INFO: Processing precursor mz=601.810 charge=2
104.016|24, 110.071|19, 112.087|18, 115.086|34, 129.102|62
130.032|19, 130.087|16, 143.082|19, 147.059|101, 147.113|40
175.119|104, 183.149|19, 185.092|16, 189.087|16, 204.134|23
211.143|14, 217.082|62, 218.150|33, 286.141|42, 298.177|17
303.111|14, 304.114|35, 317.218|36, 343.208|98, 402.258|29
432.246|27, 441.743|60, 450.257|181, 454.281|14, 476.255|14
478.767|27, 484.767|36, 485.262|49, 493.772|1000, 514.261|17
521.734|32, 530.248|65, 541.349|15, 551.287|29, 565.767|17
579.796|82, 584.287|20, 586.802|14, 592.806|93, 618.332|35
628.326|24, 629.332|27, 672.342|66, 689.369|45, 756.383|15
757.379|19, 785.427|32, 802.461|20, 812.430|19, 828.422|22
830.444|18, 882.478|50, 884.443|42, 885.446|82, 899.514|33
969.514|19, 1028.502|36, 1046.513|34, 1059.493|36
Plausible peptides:
  TDSPLASEARR, probability 0.99
Modifications: none
Elemental formula: C48H83N17O19
Calculated mass: 1201.6051 Da
Share of listed intensity explained: 63%
Bond coverage: 8 of 10
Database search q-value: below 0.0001
Species: Akkermansia muciniphila
Measured neutral mass: 1201.605 Da
Annotation: {"imm(R-NH3)": 112.087, "y1": 175.119, "internal PL-CO": 183.149, "internal SP": 185.092, "a2": 189.087, "internal PL": 211.143, "b2": 217.082, "internal SPL": 298.177, "b3": 304.114, "y3": 402.258, "y8-NH3(2+)": 441.743, "y8(2+)": 450.257, "y9-H2O(2+)": 484.767, "y9-NH3(2+)": 485.262, "y9(2+)": 493.772, "y10(2+)": 551.287, "p-H2O(2+)": 592.806, "y5": 618.332, "y6-NH3": 672.342, "y6": 689.369, "y7-NH3": 785.427, "y7": 802.461, "y8-NH3": 882.478, "y8": 899.514, "y9-NH3": 969.514, "b10": 1028.502}

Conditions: The sample is from Akkermansia muciniphila ATCC BAA-835. The digestion used trypsin. Which instrument and fragmentation? Orbitrap Exploris 480 and HCD.